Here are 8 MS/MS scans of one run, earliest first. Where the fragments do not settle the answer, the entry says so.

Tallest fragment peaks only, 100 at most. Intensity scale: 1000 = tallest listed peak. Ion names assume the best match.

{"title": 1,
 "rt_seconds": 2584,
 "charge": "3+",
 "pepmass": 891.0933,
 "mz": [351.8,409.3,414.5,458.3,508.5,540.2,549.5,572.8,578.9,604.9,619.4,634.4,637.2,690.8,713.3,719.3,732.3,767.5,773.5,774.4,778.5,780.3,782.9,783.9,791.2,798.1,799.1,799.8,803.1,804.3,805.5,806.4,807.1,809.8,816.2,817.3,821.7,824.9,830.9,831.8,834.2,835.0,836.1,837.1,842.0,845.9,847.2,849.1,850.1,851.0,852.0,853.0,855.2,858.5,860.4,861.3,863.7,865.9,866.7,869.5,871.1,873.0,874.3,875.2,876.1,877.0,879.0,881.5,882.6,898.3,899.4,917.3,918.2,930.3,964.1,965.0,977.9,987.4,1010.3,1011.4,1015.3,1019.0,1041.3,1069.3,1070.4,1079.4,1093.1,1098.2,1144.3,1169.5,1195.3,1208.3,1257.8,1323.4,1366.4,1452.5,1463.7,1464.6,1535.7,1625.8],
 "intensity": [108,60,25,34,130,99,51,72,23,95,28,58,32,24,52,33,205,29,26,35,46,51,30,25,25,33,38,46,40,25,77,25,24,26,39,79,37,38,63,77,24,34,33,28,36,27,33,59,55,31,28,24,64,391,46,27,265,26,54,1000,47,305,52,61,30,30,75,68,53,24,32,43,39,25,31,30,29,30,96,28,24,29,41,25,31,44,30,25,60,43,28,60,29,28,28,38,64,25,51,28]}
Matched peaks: 634.4: y3 +EEK(+229.16); 863.7: y6 +GGD; 1010.3: y7 +F; 1366.4: y11; 1463.7: y12 +P; 351.8: b2 2+ +(+229.16)-K(+229.16)N(+0.98); 817.3: b3 +D; 1079.4: b5 +M(+15.99)D; 540.2: b5 2+; 604.9: b6 2+ +E; 732.3: y12 2+ or y4-NH3; 1011.4: y7 isotope; 1464.6: y12 isotope
Peptide: (+229.16)-K(+229.16)N(+0.98)DM(+15.99)DEPPSGDFGGDEEK(+229.16) - confident
Theoretical neutral mass: 2670.2575 Da; Error: +0.2 ppm; Protein match: Chromodomain-helicase-DNA-binding protein 4 (CHD4, Q14839); Location: 577-594; Taxon: Homo sapiens

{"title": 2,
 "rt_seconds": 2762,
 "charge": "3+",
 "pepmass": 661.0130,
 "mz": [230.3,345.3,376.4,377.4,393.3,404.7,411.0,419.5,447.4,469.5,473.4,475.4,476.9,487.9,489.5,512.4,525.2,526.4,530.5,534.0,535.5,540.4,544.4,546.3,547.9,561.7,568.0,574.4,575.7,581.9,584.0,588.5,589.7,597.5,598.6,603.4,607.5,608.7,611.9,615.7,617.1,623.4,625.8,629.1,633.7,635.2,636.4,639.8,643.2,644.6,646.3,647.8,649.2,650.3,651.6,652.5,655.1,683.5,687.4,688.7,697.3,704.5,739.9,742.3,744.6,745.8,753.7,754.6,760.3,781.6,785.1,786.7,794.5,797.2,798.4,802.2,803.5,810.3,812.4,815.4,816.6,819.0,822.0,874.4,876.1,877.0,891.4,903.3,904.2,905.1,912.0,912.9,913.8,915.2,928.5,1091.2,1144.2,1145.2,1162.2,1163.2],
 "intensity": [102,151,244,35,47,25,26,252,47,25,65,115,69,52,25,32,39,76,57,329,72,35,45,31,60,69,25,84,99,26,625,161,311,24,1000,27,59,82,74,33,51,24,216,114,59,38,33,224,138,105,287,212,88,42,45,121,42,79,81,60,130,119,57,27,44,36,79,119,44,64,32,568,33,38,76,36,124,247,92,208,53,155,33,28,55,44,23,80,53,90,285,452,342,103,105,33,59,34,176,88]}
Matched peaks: 376.4: y1 +K(+229.16); 475.4: y2 +V; 588.5: y3 +I; 687.4: y4 +V; 476.9: y6 2+ +D(+21.98)Q; 534.0: y7 2+ +N; 598.6: y8 2+ +E; 704.5: y10 2+ +PD; 819.0: y12 2+ +QT; 345.3: b1 +(+229.16)-D; 473.4: b2 +Q; 574.4: b3 +T; 584.0: b8 2+; 647.8: b9 2+ +Q; 697.3: b10 2+ +V; 803.5: b12 2+ +IV; 377.4: y1 isotope
Peptide: (+229.16)-DQTPDENDQVIVK(+229.16), carrying a sodium ion in place of a proton (+21.982 Da) at an undetermined site - probable
Protein match: Insulin-like growth factor 2 mRNA-binding protein 1 (IGF2BP1, Q9NZI8); Location: 526-538; Taxon: Homo sapiens

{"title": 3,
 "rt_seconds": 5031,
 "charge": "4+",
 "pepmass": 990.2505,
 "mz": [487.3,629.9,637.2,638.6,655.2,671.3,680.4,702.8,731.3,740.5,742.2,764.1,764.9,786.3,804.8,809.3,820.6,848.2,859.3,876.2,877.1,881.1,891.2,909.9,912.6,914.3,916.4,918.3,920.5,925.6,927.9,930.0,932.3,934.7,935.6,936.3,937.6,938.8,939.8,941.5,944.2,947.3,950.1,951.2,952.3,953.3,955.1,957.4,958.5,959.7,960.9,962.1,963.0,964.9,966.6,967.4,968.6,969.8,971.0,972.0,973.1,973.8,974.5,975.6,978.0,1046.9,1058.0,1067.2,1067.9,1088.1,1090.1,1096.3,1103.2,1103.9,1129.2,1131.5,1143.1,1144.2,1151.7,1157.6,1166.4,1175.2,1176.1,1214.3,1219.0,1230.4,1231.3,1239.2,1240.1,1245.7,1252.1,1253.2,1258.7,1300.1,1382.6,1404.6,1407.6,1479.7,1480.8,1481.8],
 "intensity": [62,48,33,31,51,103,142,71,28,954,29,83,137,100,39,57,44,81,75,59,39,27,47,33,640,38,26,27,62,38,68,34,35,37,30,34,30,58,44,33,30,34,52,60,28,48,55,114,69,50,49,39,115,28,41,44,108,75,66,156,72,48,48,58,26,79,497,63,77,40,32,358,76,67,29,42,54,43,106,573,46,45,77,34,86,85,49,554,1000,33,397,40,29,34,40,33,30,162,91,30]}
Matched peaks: 487.3: y5; 671.3: y7 +PS; 786.3: y8 +D; 1479.7: y13; 740.5: y13 2+; 1230.4: b9; 680.4: b10 2+ +E; 912.6: b16 2+; 1239.2: b23 2+; 1058.0: b28 3+; 1096.3: b29 3+ +D; 1157.6: b31 3+ +PS; 1219.0: b33 3+ +PS; 1252.1: b34 3+ +V; 848.2: b14 2+ or y15 2+; 1231.3: b9 isotope; 1480.8: y13 isotope
Peptide: (+229.16)-DRAEEPMATEPAPAGAPGDLGSQPPAAK(+229.16)DPSPSVQG as its M+1 isotope - confident
Theoretical neutral mass: 3955.9628 Da; Protein match: Clustered mitochondria protein homolog (CLUH, O75153); Location: 1274-1309; Taxon: Homo sapiens

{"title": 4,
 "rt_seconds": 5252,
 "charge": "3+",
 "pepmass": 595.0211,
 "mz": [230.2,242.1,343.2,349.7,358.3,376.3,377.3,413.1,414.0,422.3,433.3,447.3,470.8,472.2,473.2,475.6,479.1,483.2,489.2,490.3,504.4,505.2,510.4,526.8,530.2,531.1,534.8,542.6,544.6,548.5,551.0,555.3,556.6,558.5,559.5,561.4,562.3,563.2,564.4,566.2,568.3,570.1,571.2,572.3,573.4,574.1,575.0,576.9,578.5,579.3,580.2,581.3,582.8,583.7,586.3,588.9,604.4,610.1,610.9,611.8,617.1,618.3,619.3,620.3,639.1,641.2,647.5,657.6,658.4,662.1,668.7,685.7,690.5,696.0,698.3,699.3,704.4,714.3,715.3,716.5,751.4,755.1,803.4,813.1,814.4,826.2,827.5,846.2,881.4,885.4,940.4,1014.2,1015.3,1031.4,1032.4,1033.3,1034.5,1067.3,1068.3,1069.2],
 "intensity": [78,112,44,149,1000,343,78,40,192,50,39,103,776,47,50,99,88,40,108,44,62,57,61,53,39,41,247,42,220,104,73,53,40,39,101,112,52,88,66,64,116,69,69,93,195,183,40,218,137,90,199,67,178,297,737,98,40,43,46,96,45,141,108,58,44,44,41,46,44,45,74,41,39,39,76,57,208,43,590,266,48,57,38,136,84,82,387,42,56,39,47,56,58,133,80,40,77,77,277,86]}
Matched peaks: 376.3: y1 +K(+229.16); 447.3: y2 +A; 561.4: y3 +N; 618.3: y4 +G; 715.3: y5 +P; 422.3: y6 2+ +Q; 479.1: y7 2+ +L; 343.2: b1 +(+229.16)-L; 586.3: b3 +QN(+0.98); 827.5: b5 +LQ; 940.4: b6 +L; 470.8: b6 2+; 534.8: b7 2+ +Q; 583.7: b8 2+ +P; 611.8: b9 2+ +G; 704.4: b11 2+ +NA; 568.3: b3-H2O; 358.3: y5 2+ or y1-H2O; 377.3: y1 isotope; 562.3: y3 isotope; 716.5: y5 isotope
Peptide: (+229.16)-LQN(+0.98)LQLQPGNAK(+229.16) - possible; alternatively (+229.16)-LQ(+0.98)NLQLQPGNAK(+229.16) - possible
Localization is not certain.
Protein match: Sterol carrier protein 2 (SCP2, P22307); Location: 535-546; Taxon: Homo sapiens

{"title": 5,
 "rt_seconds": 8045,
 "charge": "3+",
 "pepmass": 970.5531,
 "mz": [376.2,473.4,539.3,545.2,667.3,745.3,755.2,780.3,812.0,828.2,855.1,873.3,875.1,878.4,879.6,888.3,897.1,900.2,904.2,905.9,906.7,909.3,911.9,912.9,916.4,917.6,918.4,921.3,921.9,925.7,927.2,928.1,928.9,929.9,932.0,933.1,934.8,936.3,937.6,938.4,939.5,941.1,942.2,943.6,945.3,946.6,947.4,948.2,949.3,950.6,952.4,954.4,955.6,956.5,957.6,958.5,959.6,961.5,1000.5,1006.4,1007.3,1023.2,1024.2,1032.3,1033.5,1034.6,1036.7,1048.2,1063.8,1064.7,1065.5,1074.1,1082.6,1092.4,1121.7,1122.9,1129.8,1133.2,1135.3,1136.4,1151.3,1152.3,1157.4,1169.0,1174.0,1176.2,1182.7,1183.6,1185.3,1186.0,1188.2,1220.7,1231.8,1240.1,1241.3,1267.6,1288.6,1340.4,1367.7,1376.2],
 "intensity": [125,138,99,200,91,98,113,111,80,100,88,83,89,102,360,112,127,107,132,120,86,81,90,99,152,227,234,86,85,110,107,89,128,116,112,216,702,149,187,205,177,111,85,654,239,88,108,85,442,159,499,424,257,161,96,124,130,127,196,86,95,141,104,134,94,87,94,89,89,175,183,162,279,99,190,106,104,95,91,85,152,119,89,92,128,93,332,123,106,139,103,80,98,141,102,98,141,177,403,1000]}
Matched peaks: 376.2: y1 +K(+229.16); 539.3: y2 +Y; 667.3: y3 +Q; 780.3: y4 +L; 909.3: y5 +E; 1151.3: y7 +QN; 1032.3: y13 2+; 1082.6: y14 2+ +T; 1182.7: y16 2+ +TV; 1240.1: y17 2+ +D; 545.2: b3 +(+229.16)-AED; 745.3: b5 +TV; 945.3: b7 +TV; 879.6: b12 2+; 943.6: b13 2+ +Q; 1000.5: b14 2+ +N; 1121.7: b16 2+ +EL; 828.2: b6-H2O; 1152.3: y7 isotope
Peptide: (+229.16)-AEDTVTVENVLK(+229.16)QNELQYK(+229.16) as its M+1 isotope - probable
Theoretical neutral mass: 2907.6162 Da; Protein match: Carboxypeptidase B (CPB1, P15086); Location: 73-91; Taxon: Homo sapiens

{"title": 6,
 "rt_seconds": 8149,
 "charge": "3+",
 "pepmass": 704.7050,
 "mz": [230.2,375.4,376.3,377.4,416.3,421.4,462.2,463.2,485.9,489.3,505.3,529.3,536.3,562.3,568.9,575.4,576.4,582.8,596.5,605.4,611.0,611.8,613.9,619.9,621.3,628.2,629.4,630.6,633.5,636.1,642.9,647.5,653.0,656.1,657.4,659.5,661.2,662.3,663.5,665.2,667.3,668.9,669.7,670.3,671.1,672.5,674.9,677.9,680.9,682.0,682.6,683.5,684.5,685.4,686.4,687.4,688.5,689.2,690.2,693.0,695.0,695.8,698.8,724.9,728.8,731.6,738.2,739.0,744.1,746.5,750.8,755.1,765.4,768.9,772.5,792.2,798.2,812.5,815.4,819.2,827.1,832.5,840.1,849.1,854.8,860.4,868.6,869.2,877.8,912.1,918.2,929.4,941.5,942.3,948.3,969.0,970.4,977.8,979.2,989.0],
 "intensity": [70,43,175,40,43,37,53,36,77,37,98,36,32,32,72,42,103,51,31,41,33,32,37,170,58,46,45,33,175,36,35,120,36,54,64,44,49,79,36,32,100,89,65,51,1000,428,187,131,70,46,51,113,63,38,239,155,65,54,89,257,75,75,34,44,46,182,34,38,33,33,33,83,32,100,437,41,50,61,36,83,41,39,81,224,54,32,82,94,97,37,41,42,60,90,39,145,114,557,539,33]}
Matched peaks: 376.3: y1 +K(+229.16); 489.3: y2 +L; 576.4: y3 +S; 970.4: y6 +ENE(+21.98); 671.1: y9 2+ +LQE; 849.1: y12 2+ +LQD; 416.3: b1 +(+229.16)-W; 529.3: b2 +L; 657.4: b3 +Q; 772.5: b4 +D; 768.9: b10 2+; 869.2: b12 2+ +SL; 840.1: y12-H2O 2+; 868.6: b5-NH3; 377.4: y1 isotope
Peptide: (+229.16)-WLQDLQEENESLK(+229.16), carrying a sodium ion in place of a proton (+21.982 Da) at an undetermined site - probable
Protein match: Kinectin (KTN1, Q86UP2); Location: 896-908; Taxon: Homo sapiens

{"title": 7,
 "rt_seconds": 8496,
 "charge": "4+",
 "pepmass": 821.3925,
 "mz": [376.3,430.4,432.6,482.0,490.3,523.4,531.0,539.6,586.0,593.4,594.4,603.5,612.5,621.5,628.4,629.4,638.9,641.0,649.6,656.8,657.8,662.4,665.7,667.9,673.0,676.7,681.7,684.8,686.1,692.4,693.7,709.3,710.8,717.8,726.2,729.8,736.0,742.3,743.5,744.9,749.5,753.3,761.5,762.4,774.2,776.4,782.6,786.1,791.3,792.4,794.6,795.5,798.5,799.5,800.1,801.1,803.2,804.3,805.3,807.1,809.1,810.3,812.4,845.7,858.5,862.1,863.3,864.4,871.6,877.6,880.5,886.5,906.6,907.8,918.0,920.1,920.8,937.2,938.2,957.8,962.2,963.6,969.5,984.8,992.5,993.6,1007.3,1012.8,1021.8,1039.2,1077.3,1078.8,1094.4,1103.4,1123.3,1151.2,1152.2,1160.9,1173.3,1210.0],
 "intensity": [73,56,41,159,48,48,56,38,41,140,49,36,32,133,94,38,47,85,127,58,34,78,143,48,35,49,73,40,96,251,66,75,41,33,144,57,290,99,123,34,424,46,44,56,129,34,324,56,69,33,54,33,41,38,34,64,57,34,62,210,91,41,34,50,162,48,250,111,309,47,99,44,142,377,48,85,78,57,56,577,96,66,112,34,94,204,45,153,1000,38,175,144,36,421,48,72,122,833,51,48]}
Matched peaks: 886.5: y8; 621.5: y11 2+ +AHF; 686.1: y12 2+ +E; 742.3: y13 2+ +L; 807.1: y14 2+ +E; 871.6: y15 2+ +E; 957.8: y17 2+ +TA; 1021.8: y19 2+ +GA; 1103.4: y20 2+ +Y; 1160.9: y21 2+ +D; 774.2: y21 3+; 430.4: b2 +(+229.16)-SI; 593.4: b3 +Y; 482.0: b7 2+; 649.6: b10 2+ +DYG; 692.4: y6 or b4; 749.5: b5 or y7; 594.4: b3 isotope
Peptide: (+229.16)-SIYVGNVDYGATAEELEAHFHGC(+57.02)GSVNR as its M+1 isotope - possible; alternatively (+229.16)-SIYVGN(+0.98)VDYGATAEELEAHFHGC(+57.02)GSVNR - unlikely
The extra dalton could be deamidation or an isotope peak.

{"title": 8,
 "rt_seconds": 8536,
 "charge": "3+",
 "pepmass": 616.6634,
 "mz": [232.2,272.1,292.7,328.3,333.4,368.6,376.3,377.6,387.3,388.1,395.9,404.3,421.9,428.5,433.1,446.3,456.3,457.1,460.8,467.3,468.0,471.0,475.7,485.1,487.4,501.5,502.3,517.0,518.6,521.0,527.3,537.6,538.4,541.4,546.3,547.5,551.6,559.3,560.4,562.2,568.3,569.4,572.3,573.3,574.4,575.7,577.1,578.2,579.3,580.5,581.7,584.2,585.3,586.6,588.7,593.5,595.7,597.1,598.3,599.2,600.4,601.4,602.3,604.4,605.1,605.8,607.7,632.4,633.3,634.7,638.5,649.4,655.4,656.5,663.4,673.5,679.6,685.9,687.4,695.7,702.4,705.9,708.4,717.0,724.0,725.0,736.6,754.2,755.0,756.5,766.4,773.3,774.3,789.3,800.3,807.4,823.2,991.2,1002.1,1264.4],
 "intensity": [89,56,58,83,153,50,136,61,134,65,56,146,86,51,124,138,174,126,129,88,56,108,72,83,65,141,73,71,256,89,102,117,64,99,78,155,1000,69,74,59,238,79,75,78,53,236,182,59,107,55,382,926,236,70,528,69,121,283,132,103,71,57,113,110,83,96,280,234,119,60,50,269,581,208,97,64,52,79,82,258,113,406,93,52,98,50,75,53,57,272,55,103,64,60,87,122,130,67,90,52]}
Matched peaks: 272.1: y2 +PR; 487.4: y4 +TN; 584.2: y5 +P; 655.4: y6 +A; 328.3: y6 2+; 377.6: y7 2+ +V; 537.6: y9 2+ +C(+57.02)C(+57.02); 573.3: y10 2+ +A; 702.4: b4; 547.5: b7 2+ +AC(+57.02)C(+57.02); 597.1: b8 2+ +V; 632.4: b9 2+ +A; 585.3: y5 isotope; 656.5: y6 isotope
Peptide: (+229.16)-LVFLAC(+57.02)C(+57.02)VAPTNPR as its M+1 isotope - unlikely

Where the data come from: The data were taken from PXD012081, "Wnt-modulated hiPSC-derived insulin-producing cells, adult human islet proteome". The sample material stems from Homo sapiens. Recorded for this sample: run type: fraction series; material: hiPSC-derived pancreatic endocrine cells and adult pancreatic islets (mixed in TMT pool); extract: basic pH reversed-phase peptide fraction. The digestion used trypsin. Measured on Orbitrap Fusion (CID). Expect fragment mass errors of up to 0.5 m/z.